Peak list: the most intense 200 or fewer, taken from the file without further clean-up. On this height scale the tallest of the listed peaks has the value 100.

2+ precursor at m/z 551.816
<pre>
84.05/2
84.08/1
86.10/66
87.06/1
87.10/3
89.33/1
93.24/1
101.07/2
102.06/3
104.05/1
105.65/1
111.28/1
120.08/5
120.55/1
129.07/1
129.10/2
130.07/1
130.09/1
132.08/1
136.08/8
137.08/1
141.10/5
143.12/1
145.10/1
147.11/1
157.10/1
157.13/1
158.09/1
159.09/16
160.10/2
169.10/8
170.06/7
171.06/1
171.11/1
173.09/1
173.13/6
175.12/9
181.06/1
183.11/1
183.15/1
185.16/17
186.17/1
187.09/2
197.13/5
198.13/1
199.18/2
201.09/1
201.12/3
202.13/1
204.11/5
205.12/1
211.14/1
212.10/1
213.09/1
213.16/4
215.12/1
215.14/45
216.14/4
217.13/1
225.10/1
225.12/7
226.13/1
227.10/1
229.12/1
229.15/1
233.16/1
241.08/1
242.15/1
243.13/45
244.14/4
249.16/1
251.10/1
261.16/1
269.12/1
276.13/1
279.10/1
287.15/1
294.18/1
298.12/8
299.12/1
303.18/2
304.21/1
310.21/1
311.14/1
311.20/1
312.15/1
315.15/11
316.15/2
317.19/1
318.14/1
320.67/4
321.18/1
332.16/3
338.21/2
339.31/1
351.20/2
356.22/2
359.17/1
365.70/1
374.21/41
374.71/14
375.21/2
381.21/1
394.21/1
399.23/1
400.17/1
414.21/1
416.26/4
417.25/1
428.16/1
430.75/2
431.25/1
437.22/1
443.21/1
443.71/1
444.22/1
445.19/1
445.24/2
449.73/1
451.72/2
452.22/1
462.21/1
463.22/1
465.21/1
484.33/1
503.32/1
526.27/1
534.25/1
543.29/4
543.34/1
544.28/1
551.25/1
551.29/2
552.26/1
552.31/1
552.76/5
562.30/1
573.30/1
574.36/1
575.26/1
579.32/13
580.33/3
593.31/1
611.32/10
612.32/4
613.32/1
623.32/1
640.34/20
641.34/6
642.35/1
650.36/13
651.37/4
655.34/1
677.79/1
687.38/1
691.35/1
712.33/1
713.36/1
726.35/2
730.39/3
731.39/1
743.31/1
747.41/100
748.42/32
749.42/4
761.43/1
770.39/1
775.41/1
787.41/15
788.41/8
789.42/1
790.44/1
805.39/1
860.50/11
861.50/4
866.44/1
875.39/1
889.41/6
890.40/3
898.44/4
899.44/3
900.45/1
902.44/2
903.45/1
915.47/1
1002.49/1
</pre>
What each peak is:
m/z 175.12: y1+
m/z 303.18: y2+
m/z 416.26: y3+
m/z 579.32: y4+
m/z 650.36: y5+
m/z 747.41: y6+
m/z 374.21: y6++
m/z 860.50: y7+
m/z 430.75: y7++
m/z 243.13: b2+
m/z 356.22: b3+
m/z 687.38: b6+
m/z 158.09: y1-NH3+
m/z 399.23: y3-NH3+
m/z 562.30: y4-NH3+
m/z 730.39: y6-NH3+
m/z 365.70: y6-NH3++
m/z 225.12: b2-H2O+
m/z 338.21: b3-H2O+
m/z 102.06: a1+
m/z 215.14: a2+
m/z 141.10: int PA-CO
m/z 169.10: int PA
m/z 183.15: int IP-CO
m/z 211.14: int IP
m/z 242.15: int LQ
m/z 332.16: int PAY
m/z 445.24: int IPAY
m/z 573.30: int PAYLQ
m/z 84.05: imm(E-H2O)
m/z 86.10: imm(L/I)
m/z 101.07: imm(Q)
m/z 136.08: imm(Y)
m/z 87.10: imm(L/I) isotope
m/z 137.08: imm(Y) isotope
m/z 216.14: a2+ isotope
m/z 226.13: b2-H2O+ isotope
m/z 244.14: b2+ isotope
m/z 374.71: y6++ isotope
m/z 375.21: y6++ 2nd isotope
m/z 431.25: y7++ isotope
m/z 580.33: y4+ isotope
m/z 651.37: y5+ isotope
m/z 731.39: y6-NH3+ isotope
m/z 748.42: y6+ isotope
m/z 749.42: y6+ 2nd isotope
m/z 861.50: y7+ isotope
Shortlist:
1. EIIPAYLQR: 0.99
PTMs: none; Share of listed intensity explained: 65%; Cleavages seen: 7 of 8; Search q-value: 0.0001; Protein match: Sll1186 protein (sll1186, P72847); Organism: Synechocystis sp.
Further peaks fit a co-eluting peptide: VIYDPYGFK/2 at m/z 551.29, with y1+ 147.11, b2+ 213.16, y2+ 294.18, y3+ 351.20, y5+ 611.32, y6+ 726.35, y7+ 889.41, y8+ 1002.49

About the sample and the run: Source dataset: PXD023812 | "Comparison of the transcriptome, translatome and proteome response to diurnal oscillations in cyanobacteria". This one is from Synechocystis sp. PCC 6803 substr. GT-I. The proteins underwent trypsin digestion. Acquired on Q Exactive HF with HCD.